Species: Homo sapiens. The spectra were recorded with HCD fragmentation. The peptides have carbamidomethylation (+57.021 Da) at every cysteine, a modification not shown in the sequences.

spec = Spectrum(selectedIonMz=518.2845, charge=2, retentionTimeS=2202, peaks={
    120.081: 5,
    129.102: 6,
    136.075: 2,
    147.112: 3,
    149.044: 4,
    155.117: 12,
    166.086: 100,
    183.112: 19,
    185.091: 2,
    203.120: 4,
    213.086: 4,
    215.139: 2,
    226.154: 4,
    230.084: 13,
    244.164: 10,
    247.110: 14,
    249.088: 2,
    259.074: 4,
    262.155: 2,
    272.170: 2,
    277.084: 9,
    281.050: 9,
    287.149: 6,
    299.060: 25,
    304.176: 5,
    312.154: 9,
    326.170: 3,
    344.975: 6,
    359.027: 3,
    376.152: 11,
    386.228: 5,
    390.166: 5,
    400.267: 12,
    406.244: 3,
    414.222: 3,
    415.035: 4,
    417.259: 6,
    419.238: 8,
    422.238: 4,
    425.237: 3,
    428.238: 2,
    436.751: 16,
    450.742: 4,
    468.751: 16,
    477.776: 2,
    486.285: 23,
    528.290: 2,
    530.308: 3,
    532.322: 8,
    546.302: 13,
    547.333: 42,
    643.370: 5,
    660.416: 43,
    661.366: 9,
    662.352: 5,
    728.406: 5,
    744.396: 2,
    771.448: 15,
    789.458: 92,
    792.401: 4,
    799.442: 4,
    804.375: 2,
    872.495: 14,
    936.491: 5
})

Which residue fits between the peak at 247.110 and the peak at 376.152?
That is a gap of 129.042, so it matches glutamate (E) (residue mass 129.043).

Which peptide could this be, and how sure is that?
VM[+15.9949]ELFRPK [very high]

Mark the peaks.
120.081 is imm F | 129.102 is y1-H2O | 147.112 is y1 | 183.112 is b2-CH4SO | 226.154 is y2-H2O | 244.164 is y2 | 247.110 is b2 | 249.088 is int. M[+15.9949]E-CO | 259.074 is int. M[+15.9949]E-H2O | 277.084 is int. M[+15.9949]E | 304.176 is int. FR | 312.154 is b3-CH4SO | 376.152 is b3 | 386.228 is y6-H2O 2+ | 390.166 is int. M[+15.9949]EL | 400.267 is y3 | 417.259 is int. LFR | 425.237 is b4-CH4SO | 436.751 is y7-CH4SO 2+ | 468.751 is y7 2+ | 486.285 is p-CH4SO 2+ | 530.308 is y4-NH3 | 546.302 is int. ELFR | 547.333 is y4 | 660.416 is y5 | 728.406 is b6-CH4SO | 771.448 is y6-H2O | 789.458 is y6 | 792.401 is b6 | 872.495 is y7-CH4SO | 936.491 is y7

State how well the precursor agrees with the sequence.
Compared with the calculated m/z (518.2864), the error amounts to -3.7 ppm.

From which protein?
DNA damage-binding protein 1 (DDB1, Q16531), residues 63 to 70.

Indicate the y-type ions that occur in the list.
y1, y2, y3, y4, y5, y6 and y7.